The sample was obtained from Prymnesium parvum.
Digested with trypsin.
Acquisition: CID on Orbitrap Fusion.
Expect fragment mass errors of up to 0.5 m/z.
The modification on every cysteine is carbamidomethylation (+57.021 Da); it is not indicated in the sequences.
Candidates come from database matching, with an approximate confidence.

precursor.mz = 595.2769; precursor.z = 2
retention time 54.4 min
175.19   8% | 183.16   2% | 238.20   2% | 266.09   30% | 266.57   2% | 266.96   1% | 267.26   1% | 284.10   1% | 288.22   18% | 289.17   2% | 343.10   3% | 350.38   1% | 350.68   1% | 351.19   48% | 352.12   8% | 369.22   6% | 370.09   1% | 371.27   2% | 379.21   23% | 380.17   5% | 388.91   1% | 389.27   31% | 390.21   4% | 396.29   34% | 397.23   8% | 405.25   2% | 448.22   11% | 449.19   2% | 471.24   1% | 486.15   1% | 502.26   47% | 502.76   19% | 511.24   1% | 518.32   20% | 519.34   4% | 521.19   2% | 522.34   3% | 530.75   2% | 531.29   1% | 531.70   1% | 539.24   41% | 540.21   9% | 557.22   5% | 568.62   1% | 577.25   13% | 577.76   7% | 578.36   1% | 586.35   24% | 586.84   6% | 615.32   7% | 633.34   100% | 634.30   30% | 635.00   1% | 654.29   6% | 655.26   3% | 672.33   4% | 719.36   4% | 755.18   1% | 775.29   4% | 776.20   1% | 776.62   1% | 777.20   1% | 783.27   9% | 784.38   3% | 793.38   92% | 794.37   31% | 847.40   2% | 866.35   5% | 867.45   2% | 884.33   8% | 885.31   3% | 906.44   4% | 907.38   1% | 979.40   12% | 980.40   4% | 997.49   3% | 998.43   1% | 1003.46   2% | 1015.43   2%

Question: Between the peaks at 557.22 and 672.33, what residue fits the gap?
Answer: Peak-to-peak difference 115.11; matches aspartate (D), residue mass 115.03.

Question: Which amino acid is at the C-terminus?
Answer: The residue is arginine (R).

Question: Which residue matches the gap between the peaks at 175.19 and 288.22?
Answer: The peaks are 113.03 apart, matching leucine or isoleucine (L/I) with residue mass 113.08.

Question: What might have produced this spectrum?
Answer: EGPLCDETLR (99%)

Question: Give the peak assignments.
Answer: y(1) = 175.19 | y(2) = 288.22 | y(3) = 389.27 | y(4) = 518.32 | y(5) = 633.34 | y(6) = 793.38 | y(7) = 906.44 | y(8) = 1003.46 | y(8)++ = 502.26 | y(9)++ = 530.75 | b(5) = 557.22 | b(6) = 672.33 | b(9) = 1015.43 | y(3)-H2O = 371.27 | y(5)-H2O = 615.32 | y(6)-H2O = 775.29 | b(3)-H2O = 266.09 | b(4)-H2O = 379.21 | b(5)-H2O = 539.24 | b(6)-H2O = 654.29 | b(7)-H2O = 783.27 | b(8)-H2O = 884.33 | b(9)-H2O = 997.49 | a(4) = 369.22 | precursor-H2O++ = 586.35 | y(3) iso1 = 390.21 | y(4) iso1 = 519.34 | b(5)-H2O iso1 = 540.21 | y(5) iso1 = 634.30 | b(6)-H2O iso1 = 655.26 | y(6)-H2O iso1 = 776.20 | b(7)-H2O iso1 = 784.38 | y(6) iso1 = 794.37 | b(8)-H2O iso1 = 885.31 | y(7) iso1 = 907.38 | b(9)-H2O iso1 = 998.43

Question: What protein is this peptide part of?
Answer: Tr-type G domain-containing protein (AB1Y20_000861, A0AB34K9V7), residues 691 to 700.